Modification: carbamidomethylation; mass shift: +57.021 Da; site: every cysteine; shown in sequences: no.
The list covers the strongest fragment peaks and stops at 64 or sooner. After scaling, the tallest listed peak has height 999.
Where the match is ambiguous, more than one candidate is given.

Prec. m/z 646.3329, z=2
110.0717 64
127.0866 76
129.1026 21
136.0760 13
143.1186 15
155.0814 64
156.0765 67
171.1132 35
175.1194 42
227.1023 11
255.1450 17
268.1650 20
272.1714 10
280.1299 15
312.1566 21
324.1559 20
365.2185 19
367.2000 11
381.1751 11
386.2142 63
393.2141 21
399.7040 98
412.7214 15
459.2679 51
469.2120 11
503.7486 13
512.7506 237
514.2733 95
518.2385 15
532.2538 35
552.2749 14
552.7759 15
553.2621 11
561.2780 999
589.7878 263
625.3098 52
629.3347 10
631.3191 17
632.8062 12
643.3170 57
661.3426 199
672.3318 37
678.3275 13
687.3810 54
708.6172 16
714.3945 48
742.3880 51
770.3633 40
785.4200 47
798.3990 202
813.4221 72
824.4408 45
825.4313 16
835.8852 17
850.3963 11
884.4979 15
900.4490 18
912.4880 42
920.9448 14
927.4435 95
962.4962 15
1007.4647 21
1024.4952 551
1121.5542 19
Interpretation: LGPPEHFQGGPR (near certain)
Mods: none
Elemental formula: C58H86N18O16
Share of listed intensity explained: 77%
Organism: Homo sapiens
Observed mass: 1290.651 Da
Marked peaks:
- 110.0717: imm. H
- 127.0866: GP-CO internal
- 143.1186: a2
- 155.0814: GP internal
- 171.1132: b2
- 175.1194: y1
- 227.1023: PE internal
- 255.1450: y2-NH3
- 268.1650: b3
- 272.1714: y2
- 324.1559: PPE internal
- 365.2185: b4
- 381.1751: GPPE internal
- 386.2142: y4
- 399.7040: y7²⁺
- 503.7486: y9-H2O²⁺
- 512.7506: y9²⁺
- 514.2733: y5
- 552.2749: y10-H2O²⁺
- 552.7759: y10-H2O²⁺ isotope
- 561.2780: y10²⁺
- 589.7878: y11²⁺
- 631.3191: b6
- 661.3426: y6
- 798.3990: y7
- 927.4435: y8
- 1007.4647: y9-NH3
- 1024.4952: y9
- 1121.5542: y10

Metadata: In terms of species, the sample is from Homo sapiens. Fragmentation mode: HCD.